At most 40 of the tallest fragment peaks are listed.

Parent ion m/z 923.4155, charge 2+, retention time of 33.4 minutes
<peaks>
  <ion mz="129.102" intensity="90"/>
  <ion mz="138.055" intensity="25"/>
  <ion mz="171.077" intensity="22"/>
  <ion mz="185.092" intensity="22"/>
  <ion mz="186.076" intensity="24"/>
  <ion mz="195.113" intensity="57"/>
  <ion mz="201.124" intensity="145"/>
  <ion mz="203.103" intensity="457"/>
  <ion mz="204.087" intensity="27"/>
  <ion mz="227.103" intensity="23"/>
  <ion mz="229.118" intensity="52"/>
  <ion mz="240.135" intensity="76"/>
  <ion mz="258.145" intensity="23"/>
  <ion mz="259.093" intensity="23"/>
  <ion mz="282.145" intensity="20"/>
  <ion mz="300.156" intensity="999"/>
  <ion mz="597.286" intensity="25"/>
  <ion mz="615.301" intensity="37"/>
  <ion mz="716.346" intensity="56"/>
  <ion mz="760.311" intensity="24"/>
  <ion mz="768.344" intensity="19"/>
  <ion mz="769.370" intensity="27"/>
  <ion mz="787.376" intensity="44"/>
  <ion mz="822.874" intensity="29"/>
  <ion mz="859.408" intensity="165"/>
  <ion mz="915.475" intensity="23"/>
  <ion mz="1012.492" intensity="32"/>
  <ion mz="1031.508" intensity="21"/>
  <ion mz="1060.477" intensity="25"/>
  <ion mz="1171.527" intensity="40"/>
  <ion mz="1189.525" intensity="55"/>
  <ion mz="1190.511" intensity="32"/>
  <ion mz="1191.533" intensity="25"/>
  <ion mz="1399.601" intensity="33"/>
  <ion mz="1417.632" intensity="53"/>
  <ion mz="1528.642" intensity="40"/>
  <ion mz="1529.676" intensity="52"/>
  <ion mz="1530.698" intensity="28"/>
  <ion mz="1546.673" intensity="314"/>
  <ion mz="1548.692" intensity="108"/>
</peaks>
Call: DIEKETAKDEEEEPPS
Match confidence: confident
Next best: none in contention
Calculated monoisotopic mass: 1844.8163 Da; Share of listed intensity explained: 74%; Bonds covered: 8 of 15; From protein: Disintegrin and metalloproteinase domain-containing protein 9 (ADAM9, Q13443); Residues: 181-196; Protein's organism: Homo sapiens
Fragment matches: 203.103 (y2), 300.156 (y3), 229.118 (b2), 615.301 (b5), 716.346 (b6), 787.376 (b7), 915.475 (b8), 1417.632 (b12), 1546.673 (b13), 185.092 (y2-H2O), 282.145 (y3-H2O), 597.286 (b5-H2O), 769.370 (b7-H2O), 1012.492 (b9-H2O), 201.124 (a2), 195.113 (int PP), 227.103 (int EP), 240.135 (int EK-H2O), 258.145 (int EK), 259.093 (int EE)

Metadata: Species: Homo sapiens. The study tests whether LC-MS/MS peptidomics of tooth enamel can estimate the sex of human remains by detecting X- and Y-chromosome amelogenin peptides. Teeth from 23 individuals of different archaeological age, preservation state and tooth generation (deciduous and permanent) were acid-etched and analysed. Two teeth were etched three times in succession; the others were etched once. The sample: material: tooth enamel (archaeological remains). Keep in mind that nobody digested this sample with a protease before measuring it. MS/MS acquired on Q Exactive.